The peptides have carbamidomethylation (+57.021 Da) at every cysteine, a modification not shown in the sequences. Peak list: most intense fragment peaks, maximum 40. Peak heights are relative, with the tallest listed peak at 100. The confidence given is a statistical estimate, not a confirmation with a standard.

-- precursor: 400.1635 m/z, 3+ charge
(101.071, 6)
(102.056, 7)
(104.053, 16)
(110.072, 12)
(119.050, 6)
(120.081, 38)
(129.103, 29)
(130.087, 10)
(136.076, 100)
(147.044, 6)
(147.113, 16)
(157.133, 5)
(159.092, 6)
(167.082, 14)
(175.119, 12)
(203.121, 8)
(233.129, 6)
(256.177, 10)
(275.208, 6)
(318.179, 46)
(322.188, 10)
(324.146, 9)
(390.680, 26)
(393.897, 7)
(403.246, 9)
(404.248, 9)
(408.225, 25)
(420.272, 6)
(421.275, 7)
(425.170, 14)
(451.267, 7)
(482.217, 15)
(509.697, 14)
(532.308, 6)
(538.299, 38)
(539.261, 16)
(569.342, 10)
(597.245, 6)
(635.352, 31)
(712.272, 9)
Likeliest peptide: YWHDN(deam)CFR
Assignment confidence: almost certain, 99%
PTMs: deamidation on N5
Chemical formula: C54H67N15O15S
Theoretical neutral mass: 1197.4662 Da
Mass error: +2.1 ppm
Bond coverage: 6 of 7
Protein: Four and a half LIM domains protein 1 (Fhl1, P97447)
Position in protein: 60-67
Protein's organism: Mus musculus
Residues whose order the peaks leave open: Y1-W2
Ion assignments: y1 = 175.12 | y2 = 322.19 | y3 = 482.22 | y4 = 597.25 | y5 = 712.27 | y6^2+ = 425.17 | y7-NH3^2+ = 509.70 | immonium H = 110.07 | immonium F = 120.08 | immonium Y = 136.08 | immonium W = 159.09

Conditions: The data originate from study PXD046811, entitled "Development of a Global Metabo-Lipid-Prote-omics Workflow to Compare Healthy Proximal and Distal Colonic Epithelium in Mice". Source organism: Mus musculus. MTBE/MeOH/NH4Cl extraction; protein pellet lysed in urea, reduced, alkylated, trypsin digested, C18 desalted; nanoLC Q Exactive HF-X, DDA, positive mode. The proteins underwent trypsin digestion. MS/MS on Q Exactive HF-X, fragmentation by HCD.